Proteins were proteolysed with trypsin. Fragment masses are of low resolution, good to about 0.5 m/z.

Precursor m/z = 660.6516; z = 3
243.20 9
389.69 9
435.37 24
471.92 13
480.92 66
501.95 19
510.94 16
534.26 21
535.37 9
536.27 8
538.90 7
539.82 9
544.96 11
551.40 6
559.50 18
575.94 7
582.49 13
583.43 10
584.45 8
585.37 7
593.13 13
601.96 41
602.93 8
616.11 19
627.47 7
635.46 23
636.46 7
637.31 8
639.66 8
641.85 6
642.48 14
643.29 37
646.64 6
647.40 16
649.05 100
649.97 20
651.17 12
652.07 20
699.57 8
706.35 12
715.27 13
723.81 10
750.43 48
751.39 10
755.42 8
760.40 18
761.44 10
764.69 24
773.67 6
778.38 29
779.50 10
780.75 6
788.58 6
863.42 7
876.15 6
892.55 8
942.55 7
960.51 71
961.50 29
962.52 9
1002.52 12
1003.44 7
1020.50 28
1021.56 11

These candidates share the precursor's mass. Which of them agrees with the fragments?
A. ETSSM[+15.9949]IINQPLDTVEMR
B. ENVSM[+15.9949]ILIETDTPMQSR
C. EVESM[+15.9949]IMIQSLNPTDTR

The peptide is ETSSM[+15.9949]IINQPLDTVEMR (A). Matched b and y ions by option: 14 for A, 0 for B and 1 for C.

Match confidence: confident
Ions assigned: {"960.51": "y8", "480.92": "y8 2+", "750.43": "y6", "601.96": "y10 2+", "778.38": "b7", "961.50": "y8 M+1", "1020.50": "b9", "435.37": "y3", "635.46": "y5", "534.26": "y4", "616.11": "b11 2+", "501.95": "b9-H2O 2+", "559.50": "b10 2+", "760.40": "b7-H2O", "510.94": "b9 2+", "647.40": "b6-H2O", "1002.52": "b9-H2O", "1021.56": "b9 M+1", "544.96": "y9 2+", "751.39": "y6 M+1", "761.44": "b7-H2O M+1", "779.50": "b7 M+1", "723.81": "b13 2+", "535.37": "y4 M+1", "892.55": "b8", "637.31": "a6", "863.42": "y7", "636.46": "y5 M+1", "942.55": "y8-H2O", "788.58": "y13 2+", "773.67": "b14 2+"}